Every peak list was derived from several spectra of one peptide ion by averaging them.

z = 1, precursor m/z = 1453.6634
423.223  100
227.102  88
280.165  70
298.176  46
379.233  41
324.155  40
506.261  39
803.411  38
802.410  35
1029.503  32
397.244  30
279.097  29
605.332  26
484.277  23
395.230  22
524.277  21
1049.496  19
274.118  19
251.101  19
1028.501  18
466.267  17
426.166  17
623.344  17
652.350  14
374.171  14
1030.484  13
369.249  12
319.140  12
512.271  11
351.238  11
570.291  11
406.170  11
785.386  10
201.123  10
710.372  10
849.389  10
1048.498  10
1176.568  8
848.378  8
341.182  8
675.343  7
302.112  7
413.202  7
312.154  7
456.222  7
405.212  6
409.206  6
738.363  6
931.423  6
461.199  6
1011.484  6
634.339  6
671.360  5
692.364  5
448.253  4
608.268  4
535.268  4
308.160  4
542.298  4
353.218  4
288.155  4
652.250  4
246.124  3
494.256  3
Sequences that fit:
#1 DYFPEPVTVSWN, probability 99%
Modified residues: none | Molecular formula: C69H92N14O21 | Calculated mass: 1452.6561 Da | Matched intensity: 17% | Bond coverage: 6 of 11 | Order not fixed by the main ion series: D1-Y2, P4-E5, P6-V7, T8-V9, W11-N12
Peak identities:
- 251.101: a2
- 279.097: b2
- 319.140: y2
- 406.170: y3
- 426.166: b3
- 652.250: b5
- 785.386: y7-NH3
- 802.410: y7
- 848.378: b7
- 1011.484: y9-NH3
- 1028.501: y9
- 1030.484: b9-H2O
- 1048.498: b9

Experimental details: Fragmentation technique: HCD.